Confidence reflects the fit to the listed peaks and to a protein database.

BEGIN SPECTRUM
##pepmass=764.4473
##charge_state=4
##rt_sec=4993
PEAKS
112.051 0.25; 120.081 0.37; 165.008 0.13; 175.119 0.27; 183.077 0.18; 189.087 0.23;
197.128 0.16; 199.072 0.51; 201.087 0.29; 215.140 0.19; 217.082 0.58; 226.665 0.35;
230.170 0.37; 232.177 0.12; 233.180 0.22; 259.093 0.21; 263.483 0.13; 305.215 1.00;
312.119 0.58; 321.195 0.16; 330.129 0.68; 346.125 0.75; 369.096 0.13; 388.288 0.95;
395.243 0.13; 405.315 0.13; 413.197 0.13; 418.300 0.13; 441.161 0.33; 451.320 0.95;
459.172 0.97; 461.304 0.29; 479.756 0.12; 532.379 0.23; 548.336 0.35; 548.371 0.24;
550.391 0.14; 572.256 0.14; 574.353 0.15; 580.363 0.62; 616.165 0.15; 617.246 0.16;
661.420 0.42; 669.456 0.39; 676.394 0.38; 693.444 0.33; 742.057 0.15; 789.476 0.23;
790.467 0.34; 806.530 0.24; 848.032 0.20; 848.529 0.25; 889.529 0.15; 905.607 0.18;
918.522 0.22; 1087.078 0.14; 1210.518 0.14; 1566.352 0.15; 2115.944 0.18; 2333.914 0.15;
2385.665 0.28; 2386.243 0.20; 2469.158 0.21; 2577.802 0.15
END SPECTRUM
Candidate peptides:
* (+42.01)-ASEELQK(+304.21)DLEEVK(+304.21)VLLEK(+304.21), very strong
PTMs: acetylation on the N-terminus, a TMTpro tag on K7, a TMTpro tag on K13 and a TMTpro tag on K18 | Theoretical neutral mass: 3053.7682 Da | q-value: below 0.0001 | Organism: Homo sapiens | Observed mass: 3053.760 Da
Ions assigned: y1 = 451.320 | y2 = 580.363 | y3 = 693.444 | y4 = 806.530 | y5 = 905.607 | y6 2+ = 669.456 | y9 2+ = 848.032 | b2 = 201.087 | b3 = 330.129 | b4 = 459.172 | b5 = 572.256 | b2-H2O = 183.077 | b3-H2O = 312.119 | b4-H2O = 441.161 | internal SEE = 346.125 | internal K(+304.21)DL = 661.420 | internal QK(+304.21)D = 676.394 | internal LQK(+304.21)D = 789.476 | internal K(+304.21)DLE = 790.467 | whole tag = 305.215 | y9 2+ isotope = 848.529

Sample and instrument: Taxonomy: Homo sapiens. Peptides were produced with trypsin as the protease. Mass spectrometer Orbitrap Exploris 480, fragmentation HCD.